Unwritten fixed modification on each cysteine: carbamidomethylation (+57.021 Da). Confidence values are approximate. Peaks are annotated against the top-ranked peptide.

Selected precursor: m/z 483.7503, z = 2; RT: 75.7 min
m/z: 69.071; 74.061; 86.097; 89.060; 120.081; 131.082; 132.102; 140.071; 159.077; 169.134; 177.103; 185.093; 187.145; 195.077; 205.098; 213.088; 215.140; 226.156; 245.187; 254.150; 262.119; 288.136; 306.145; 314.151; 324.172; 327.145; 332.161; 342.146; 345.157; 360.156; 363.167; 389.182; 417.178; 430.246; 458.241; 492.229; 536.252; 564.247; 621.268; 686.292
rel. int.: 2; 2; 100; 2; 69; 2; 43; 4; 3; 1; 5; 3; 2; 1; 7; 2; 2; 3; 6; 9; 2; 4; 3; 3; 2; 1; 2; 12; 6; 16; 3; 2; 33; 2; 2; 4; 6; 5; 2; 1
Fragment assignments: 132.102 [y1], 245.187 [y2], 213.088 [b2], 360.156 [b3], 417.178 [b4], 564.247 [b5], 621.268 [b6], 195.077 [b2-H2O], 342.146 [b3-H2O], 185.093 [a2], 332.161 [a3], 389.182 [a4], 536.252 [a5], 131.082 [internal GT-CO], 159.077 [internal GT], 177.103 [internal FG-CO], 187.145 [internal TI-CO], 205.098 [internal FG], 215.140 [internal TI], 262.119 [internal GFG], 288.136 [internal TFG-H2O], 306.145 [internal TFG], 363.167 [internal GFGT], 74.061 [immonium T], 86.097 [immonium L/I], 120.081 [immonium F]
Interpretation: [Gln->pyro-Glu]-QTFGFGTIL
Reliability: firm, 99%
Mods: cyclisation to pyroglutamate on the N-terminus | Calculated mass: 965.4858 Da | Error: +0.2 ppm | Cleavages seen: 7 of 8 | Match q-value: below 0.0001 | Neutral mass: 965.486 Da

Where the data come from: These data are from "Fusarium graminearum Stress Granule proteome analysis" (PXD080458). Species of origin: Fusarium graminearum. The study characterises heat shock-induced stress granule-like structures in the wheat pathogen Fusarium graminearum, using purification followed by RNA-seq and proteomics. Proteins in the stress granule-enriched fraction were compared with whole-cell lysate under heat shock to find putative stress granule components, such as the mRNA export factor FgYra1. Enzyme: trypsin. The measurements were made on Q Exactive.